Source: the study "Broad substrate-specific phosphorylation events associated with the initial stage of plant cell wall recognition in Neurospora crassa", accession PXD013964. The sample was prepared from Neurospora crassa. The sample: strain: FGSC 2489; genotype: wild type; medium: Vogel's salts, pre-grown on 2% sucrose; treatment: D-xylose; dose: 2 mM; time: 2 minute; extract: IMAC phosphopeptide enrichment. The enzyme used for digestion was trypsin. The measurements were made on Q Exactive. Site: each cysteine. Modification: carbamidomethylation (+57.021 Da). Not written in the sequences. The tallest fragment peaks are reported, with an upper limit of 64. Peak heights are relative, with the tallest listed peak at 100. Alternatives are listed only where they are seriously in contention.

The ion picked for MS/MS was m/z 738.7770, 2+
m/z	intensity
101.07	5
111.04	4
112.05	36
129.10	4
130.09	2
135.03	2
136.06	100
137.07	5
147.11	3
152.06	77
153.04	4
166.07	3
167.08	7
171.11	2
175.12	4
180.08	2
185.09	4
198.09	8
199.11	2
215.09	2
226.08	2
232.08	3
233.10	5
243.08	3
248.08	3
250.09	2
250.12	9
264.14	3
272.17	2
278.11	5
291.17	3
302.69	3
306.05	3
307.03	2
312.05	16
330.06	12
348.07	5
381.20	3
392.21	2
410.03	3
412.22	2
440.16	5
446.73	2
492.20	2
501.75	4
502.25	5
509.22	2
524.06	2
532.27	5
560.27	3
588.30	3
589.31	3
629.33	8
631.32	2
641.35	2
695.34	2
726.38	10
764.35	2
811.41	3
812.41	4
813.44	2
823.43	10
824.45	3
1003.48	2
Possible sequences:
#1 EMQS(ph)PPPS(ph)ATGSK | 85%
#2 anything else | 15%
Mass error: -0.7 ppm
Bonds covered: 3 of 12
Source protein: DUF8032 domain-containing protein (NCU02644, V5IQU8)
Observed mass: 1475.539 Da
Order taken from the database: E1-A9, G11-S12
Peaks accounted for:
101.07	5	Q immonium
111.04	4	?
112.05	36	?
129.10	4	y1-H2O
130.09	2	y1-NH3
135.03	2	?
136.06	100	?
137.07	5	?
147.11	3	y1
152.06	77	?
153.04	4	?
166.07	3	?
167.08	7	?
171.11	2	?
175.12	4	?
180.08	2	?
185.09	4	?
198.09	8	?
199.11	2	?
215.09	2	?
226.08	2	?
232.08	3	?
233.10	5	a2
243.08	3	b2-H2O
248.08	3	?
250.09	2	?
250.12	9	?
264.14	3	?
272.17	2	?
278.11	5	?
291.17	3	y3
302.69	3	?
306.05	3	?
307.03	2	?
312.05	16	?
330.06	12	?
348.07	5	?
381.20	3	?
392.21	2	y4
410.03	3	?
412.22	2	y9-H3PO4 2+
440.16	5	?
446.73	2	?
492.20	2	?
501.75	4	?
502.25	5	?
509.22	2	?
524.06	2	?
532.27	5	y6-H3PO4
560.27	3	?
588.30	3	?
589.31	3	?
629.33	8	y7-H3PO4
631.32	2	?
641.35	2	?
695.34	2	?
726.38	10	y8-H3PO4
764.35	2	?
811.41	3	?
812.41	4	?
813.44	2	?
823.43	10	y9-H3PO4
824.45	3	?
1003.48	2	?